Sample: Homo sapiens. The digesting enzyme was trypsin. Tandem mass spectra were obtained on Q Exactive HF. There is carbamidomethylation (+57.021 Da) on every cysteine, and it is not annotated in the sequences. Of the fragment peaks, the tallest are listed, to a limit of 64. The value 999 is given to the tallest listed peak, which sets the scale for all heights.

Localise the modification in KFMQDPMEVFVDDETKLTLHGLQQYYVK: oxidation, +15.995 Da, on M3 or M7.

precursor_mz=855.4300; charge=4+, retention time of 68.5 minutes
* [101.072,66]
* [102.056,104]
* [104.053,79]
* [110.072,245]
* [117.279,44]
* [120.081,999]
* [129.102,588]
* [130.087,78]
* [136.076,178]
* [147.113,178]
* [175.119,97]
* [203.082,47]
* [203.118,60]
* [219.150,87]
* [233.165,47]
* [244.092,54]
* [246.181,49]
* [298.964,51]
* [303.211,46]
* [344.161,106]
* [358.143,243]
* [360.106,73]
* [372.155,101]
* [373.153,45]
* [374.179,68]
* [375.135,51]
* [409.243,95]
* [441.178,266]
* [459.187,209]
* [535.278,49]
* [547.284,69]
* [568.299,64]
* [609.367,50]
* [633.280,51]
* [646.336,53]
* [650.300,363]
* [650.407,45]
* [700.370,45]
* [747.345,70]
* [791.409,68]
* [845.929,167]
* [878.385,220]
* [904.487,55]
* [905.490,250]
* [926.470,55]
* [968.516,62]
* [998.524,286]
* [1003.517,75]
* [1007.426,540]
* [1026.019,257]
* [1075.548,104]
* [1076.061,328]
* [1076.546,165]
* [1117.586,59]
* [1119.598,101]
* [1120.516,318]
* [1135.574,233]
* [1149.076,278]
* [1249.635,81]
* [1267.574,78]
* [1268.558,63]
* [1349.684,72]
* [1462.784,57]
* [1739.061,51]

The site of modification is M7; the peptide is KFMQDPM(ox)EVFVDDETKLTLHGLQQYYVK. The modification must be on M7, not on M3, to fit b6²⁺ at 374.179, b5 at 650.300 and b6 at 747.345.

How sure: 90%
Peak labels:
| m/z | ion |
|---|---|
| 101.072 | imm(Q) |
| 102.056 | imm(E) |
| 104.053 | imm(M) |
| 110.072 | imm(H) |
| 120.081 | imm(F) |
| 129.102 | y1-H2O |
| 130.087 | y1-NH3 |
| 136.076 | imm(Y) |
| 147.113 | y1 |
| 244.092 | internal QD |
| 246.181 | y2 |
| 360.106 | internal DDE |
| 374.179 | b6²⁺ |
| 375.135 | internal MQD |
| 409.243 | y3 |
| 535.278 | b4 |
| 568.299 | y9²⁺ |
| 633.280 | b5-NH3 |
| 650.300 | b5 |
| 700.370 | y5 |
| 747.345 | b6 |
| 968.516 | y16²⁺ |
| 998.524 | y8 |
| 1026.019 | y17²⁺ |
| 1075.548 | y18²⁺ |
| 1135.574 | y9 |
| 1149.076 | y19²⁺ |
| 1462.784 | y12 |